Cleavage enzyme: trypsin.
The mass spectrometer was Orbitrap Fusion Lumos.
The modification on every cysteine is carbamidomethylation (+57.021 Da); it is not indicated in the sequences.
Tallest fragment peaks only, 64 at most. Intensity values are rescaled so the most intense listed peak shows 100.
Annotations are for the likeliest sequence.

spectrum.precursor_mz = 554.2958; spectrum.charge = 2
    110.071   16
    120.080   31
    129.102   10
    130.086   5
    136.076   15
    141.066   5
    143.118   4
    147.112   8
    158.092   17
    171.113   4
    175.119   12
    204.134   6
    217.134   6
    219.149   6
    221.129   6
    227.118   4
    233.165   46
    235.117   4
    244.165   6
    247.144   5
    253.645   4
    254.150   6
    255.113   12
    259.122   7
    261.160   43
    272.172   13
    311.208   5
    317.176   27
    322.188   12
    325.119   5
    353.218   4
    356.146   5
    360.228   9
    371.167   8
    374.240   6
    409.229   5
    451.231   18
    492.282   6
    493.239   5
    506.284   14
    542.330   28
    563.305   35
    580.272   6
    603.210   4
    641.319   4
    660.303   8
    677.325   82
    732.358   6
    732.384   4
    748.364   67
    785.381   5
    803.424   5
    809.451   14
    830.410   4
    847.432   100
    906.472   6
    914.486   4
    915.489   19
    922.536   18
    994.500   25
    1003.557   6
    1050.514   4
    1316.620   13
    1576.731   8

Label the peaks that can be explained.
imm. F = 120.080, VA-CO internal = 143.118, y1-NH3 = 158.092, VA internal = 171.113, y1 = 175.119, FV-CO internal = 219.149, a2 = 233.165, FV internal = 247.144, b2 = 261.160, y2 = 322.188, PEE internal = 356.146, b3 = 360.228, y3 = 451.231, y4 = 580.272, y5-NH3 = 660.303, y5 = 677.325, y6 = 748.364, y7-NH3 = 830.410, y7 = 847.432, y8 = 994.500

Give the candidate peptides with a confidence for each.
IFVAPEEFR
Confidence: 0.99
Other possibilities: n/a

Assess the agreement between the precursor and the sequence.
The calculated value is m/z 554.2953, and the resulting error is +0.9 ppm.

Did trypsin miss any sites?
It has none.

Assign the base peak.
Peak at m/z 847.432, assigned y7: the last 7 residues (VAPEEFR), charge 1+.

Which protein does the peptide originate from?
EF-hand domain-containing protein (g.40044, A0A1B6FWI5, Cuerna arida), residues 202 to 210 (not unique: other genes encoding it, 1).